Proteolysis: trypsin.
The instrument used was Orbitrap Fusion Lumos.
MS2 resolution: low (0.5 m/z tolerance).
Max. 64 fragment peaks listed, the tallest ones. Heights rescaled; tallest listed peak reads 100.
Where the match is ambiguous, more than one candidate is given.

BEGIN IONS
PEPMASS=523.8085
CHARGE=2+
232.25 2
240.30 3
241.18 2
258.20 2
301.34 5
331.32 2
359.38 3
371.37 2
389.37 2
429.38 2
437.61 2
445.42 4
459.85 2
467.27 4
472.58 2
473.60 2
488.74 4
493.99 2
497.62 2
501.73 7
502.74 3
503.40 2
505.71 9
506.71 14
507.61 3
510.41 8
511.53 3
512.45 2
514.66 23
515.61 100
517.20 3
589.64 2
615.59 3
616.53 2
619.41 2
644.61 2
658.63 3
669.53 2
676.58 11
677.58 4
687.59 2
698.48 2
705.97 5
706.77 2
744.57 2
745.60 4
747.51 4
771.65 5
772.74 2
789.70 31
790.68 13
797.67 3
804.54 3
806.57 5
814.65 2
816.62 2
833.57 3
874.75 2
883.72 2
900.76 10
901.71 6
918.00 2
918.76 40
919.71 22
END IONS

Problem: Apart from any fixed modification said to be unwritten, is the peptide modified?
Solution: The answer is no.

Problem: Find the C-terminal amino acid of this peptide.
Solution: Lysine [K].

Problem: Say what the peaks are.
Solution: 589.64 y(5), 676.58 y(6) +S, 789.70 y(7) +I, 918.76 y(8) +E, 900.76 b(8), 240.30 b(2)-H2O, 514.66 precursor-H2O^2, 677.58 y(6) isotope, 790.68 y(7) isotope, 919.71 y(8) isotope

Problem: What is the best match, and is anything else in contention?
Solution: KEISTVLEK [99%]

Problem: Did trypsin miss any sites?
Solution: 1 altogether: after K1.

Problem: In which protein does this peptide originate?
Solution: Succinate--CoA ligase [ADP-forming] subunit beta, mitochondrial (SELMODRAFT_122224, D8SPX2), residues 67 to 75; the same sequence is also encoded elsewhere (other genes: 1).

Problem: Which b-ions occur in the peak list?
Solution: b8.